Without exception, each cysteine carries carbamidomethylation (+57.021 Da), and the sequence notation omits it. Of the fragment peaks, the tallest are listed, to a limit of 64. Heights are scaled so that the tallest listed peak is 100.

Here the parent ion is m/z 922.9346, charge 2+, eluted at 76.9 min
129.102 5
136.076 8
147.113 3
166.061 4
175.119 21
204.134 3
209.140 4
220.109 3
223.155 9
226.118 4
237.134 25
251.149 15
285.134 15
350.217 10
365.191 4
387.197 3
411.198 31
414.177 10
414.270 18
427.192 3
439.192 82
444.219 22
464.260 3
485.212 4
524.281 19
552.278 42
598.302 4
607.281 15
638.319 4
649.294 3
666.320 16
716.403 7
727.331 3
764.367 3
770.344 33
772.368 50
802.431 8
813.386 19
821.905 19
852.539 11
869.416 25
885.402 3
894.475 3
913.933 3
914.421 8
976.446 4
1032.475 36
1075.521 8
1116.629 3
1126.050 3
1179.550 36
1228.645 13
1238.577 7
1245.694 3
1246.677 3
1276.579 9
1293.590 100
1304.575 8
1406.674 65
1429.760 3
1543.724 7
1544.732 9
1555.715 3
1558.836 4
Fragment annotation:
175.119 y1
387.197 y3
444.219 y4
607.281 y5
770.344 y6
869.416 y7
1032.475 y8
1179.550 y9
1293.590 y10
1406.674 y11
1543.724 y12
772.368 y12^2
821.905 y13^2
439.192 b4
552.278 b5
666.320 b6
813.386 b7
976.446 b8
1075.521 b9
1238.577 b10
1555.715 b13
427.192 y4-17
649.294 b6-17
411.198 a4
524.281 a5
638.319 a6
913.933 prec-18^2
914.421 prec-17^2
209.140 int. VH-28
223.155 int. HL-28
237.134 int. VH
251.149 int. HL
350.217 int. VHL
365.191 int. HLN
464.260 int. VHLN
136.076 imm(Y)
1544.732 y12 M+1
Proposed sequence: SDVHLNFYVYYGPDR (99%)
Modifications: none; Elemental formula: C86H117N21O25; Monoisotopic mass: 1843.8529 Da; Backbone bonds with an ion: 13 of 14; Measured neutral mass: 1843.855 Da; Stretches of unproven order: S1-D2

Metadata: Sample from Homo sapiens. The sample: method: label-free. Digestion protease: trypsin. Fragmentation | HCD.